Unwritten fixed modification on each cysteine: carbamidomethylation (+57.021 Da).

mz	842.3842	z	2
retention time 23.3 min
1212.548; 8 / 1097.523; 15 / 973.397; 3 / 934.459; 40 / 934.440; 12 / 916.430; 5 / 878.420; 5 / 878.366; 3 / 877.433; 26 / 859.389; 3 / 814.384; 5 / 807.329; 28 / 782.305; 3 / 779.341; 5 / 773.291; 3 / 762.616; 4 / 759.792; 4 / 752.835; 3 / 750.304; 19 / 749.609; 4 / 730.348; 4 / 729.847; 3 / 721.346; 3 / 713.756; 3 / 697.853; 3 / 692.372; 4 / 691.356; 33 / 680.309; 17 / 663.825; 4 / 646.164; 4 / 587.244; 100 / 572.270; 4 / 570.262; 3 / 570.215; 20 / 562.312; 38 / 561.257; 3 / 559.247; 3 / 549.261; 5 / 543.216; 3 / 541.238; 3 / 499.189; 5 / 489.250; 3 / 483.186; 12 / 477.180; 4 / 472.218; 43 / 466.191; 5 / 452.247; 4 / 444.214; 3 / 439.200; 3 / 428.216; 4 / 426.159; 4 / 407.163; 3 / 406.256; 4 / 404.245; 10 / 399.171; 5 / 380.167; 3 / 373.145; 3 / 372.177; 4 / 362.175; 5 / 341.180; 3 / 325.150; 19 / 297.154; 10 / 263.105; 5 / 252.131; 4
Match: [Gln->pyro-Glu]-QNVFDYGWESASLGK
Assignment confidence: confident
Monoisotopic mass: 1682.7577 Da
Error: -2.3 ppm
Bonds covered: 9 of 14
Protein: PA14 domain-containing protein (Amuc_1246, B2URI6)
Protein positions: 263-277
Species: Akkermansia muciniphila
Residues the ladder does not order: Q1-N2, S10-A11, S12-K15
Interpreted peaks:
a3 297.154
b3 325.150
y4 404.245
b4 472.218
internal-FDYG 483.186
y10 2+ 549.261
a5 559.247
y6 562.312
b5-NH3 570.215
b5 587.244
y12 2+ 680.309
y7 691.356
y13 2+ 729.847
y13 2+ M+1 730.348
b6 750.304
b7 807.329
y8 877.433
y9 934.459
y10 1097.523
y11 1212.548

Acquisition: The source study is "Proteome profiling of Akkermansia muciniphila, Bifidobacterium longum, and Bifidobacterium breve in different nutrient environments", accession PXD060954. The sample originates from Akkermansia muciniphila ATCC BAA-835. The sample: strain: ATCC BAA-835; treatment: monoculture; medium: BHI base medium; material: cell pellet; time: 24 h. Digestion of the proteins employed trypsin. The measurements were made on timsTOF Pro.